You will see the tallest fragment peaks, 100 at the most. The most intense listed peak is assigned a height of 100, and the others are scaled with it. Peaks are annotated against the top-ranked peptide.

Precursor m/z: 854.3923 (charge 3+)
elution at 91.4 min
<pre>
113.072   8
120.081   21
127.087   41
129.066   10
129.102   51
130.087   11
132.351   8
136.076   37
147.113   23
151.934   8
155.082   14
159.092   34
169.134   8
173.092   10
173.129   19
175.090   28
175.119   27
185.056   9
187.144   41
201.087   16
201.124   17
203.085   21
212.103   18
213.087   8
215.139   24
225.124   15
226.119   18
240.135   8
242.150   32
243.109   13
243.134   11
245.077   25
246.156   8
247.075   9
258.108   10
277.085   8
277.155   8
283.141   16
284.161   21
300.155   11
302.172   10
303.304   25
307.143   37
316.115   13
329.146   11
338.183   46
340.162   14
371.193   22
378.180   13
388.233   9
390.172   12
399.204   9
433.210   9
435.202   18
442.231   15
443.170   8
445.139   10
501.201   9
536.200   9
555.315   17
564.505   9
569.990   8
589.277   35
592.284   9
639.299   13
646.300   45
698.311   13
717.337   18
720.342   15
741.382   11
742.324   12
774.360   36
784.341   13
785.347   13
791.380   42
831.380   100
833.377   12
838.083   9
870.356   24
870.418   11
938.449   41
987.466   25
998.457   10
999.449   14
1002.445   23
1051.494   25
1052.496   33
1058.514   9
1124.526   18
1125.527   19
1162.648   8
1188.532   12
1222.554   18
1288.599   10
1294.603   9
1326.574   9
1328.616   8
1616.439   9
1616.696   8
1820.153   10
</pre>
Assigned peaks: 147.113 y1 +K, 307.143 y2 +C(cam), 378.180 y3 +A, 435.202 y4 +G, 589.277 y6 +PG, 646.300 y7 +G, 717.337 y8 +A, 774.360 y9 +G, 831.380 y10 +G, 987.466 y12 +GV, 1058.514 y13 +A, 242.150 b2 +LQ, 371.193 b3 +E, 442.231 b4 +A, 555.315 b5 +L, 741.382 b7 +DA, 870.418 b8 +E, 129.102 y1-H2O, 130.087 y1-NH3, 225.124 b2-NH3, 999.449 b9-H2O, 212.103 int GPG, 226.119 int AGP, 243.109 int GGAG, 258.108 int EAG, 283.141 int GAGP, 300.155 int ALD, 316.115 int DAE, 329.146 int QEA, 390.172 int EM(ox)L, 443.170 int PGGAC(cam)
Match: LQEALDAEM(ox)LEDEAGVGGAGPGGAC(cam)K
Match confidence: 99%
Monoisotopic mass: 2560.1421 Da
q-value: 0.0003
Neutral mass: 2560.155 Da
Order taken from the database: L1-Q2, D6-A7, M9-E13, G15-V16, P21-G22

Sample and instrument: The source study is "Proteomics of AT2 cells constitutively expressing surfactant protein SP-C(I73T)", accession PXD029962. Species: Mus musculus. The sample: strain: C57BL/6J; material: isolated lung alveolar type 2 cells; genotype: Sftpc I73T knock-in (I73T/CreERT). Protease: trypsin. Recorded with HCD fragmentation (instrument: Q Exactive HF).